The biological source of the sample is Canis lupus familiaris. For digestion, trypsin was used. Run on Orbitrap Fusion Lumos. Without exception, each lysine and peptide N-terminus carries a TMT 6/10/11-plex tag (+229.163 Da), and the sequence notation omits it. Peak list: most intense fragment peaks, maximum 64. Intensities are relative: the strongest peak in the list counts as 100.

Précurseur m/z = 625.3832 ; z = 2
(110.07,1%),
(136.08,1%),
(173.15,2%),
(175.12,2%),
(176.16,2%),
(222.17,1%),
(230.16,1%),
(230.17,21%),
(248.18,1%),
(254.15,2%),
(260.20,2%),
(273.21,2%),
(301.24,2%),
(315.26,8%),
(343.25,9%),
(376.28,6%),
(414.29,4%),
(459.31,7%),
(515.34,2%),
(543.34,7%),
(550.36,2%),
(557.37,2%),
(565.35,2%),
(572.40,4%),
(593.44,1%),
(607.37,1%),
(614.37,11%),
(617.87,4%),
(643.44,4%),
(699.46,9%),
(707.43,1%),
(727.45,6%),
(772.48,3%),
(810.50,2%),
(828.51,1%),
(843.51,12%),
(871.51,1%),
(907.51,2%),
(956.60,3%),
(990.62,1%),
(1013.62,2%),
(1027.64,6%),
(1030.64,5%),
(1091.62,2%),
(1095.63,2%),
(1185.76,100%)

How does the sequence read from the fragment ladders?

A neutral mass of 1248.752 Da follows from the precursor at m/z 625.3832 with charge 2+.

Reading the y ions from the C-terminus, with water plus a proton (19.018) as the start:
y1 376.28: +357.26 = K(+229.16)
y(n) 707.43: +331.15 = residues left unassigned
y(n) 907.51: +200.08 = a gap (could be A + E, or C + P, in either order)
What remains between the final y ion and the whole peptide (MH+)? 342.25 = L/I with the terminal +229.16

The b ions, taken from the N-terminus, build up from a proton (1.007):
b1 343.25: +342.24 = L/I with the terminal +229.16
b2 414.29: +71.04 = A
b3 543.34: +129.05 = E
b4 614.37: +71.03 = A
b5 727.45: +113.08 = L/I
Going from the last b ion to the whole peptide (MH+ minus water): 504.30 = a gap (could be K(+229.16) + M(+15.99), in either order)

From b 727.45, y 376.28 and the neutral mass: 147.04 = M(+15.99)

Matched to IAEAIM(ox)K, 1248.752 Da calc. Caveat: nothing in these steps tells L from I.

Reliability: 99%
Peak annotations: y1+ +K = 376.28, y4+ +AIM(ox) = 707.43, y6+ +AE = 907.51, b1+ +I = 343.25, b2+ +A = 414.29, b3+ +E = 543.34, b4+ +A = 614.37, b5+ +I = 727.45, y2-CH4SO+ = 459.31, y3-CH4SO+ = 572.40, y4-CH4SO+ = 643.44, y5-CH4SO+ = 772.48, y6-CH4SO+ = 843.51, a1+ = 315.26, a3+ = 515.34, a5+ = 699.46, cleaved tag = 230.17